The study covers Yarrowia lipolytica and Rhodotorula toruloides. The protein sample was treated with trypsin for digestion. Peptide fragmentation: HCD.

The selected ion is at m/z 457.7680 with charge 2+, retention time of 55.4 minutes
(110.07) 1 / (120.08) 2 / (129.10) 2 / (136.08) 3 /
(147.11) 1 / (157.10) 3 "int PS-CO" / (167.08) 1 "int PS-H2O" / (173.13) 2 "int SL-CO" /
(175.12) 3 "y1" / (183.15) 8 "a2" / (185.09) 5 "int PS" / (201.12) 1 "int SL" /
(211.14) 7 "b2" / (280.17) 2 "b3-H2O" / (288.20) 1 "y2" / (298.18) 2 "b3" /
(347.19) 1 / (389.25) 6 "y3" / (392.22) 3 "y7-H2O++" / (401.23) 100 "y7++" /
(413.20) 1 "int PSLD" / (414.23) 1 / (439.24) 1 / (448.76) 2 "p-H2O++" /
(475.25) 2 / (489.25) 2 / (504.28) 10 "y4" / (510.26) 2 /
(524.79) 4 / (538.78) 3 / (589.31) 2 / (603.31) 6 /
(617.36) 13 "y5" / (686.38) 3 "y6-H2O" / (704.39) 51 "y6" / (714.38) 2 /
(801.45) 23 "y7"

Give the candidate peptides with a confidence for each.
#1 LPSLDTLR: almost certain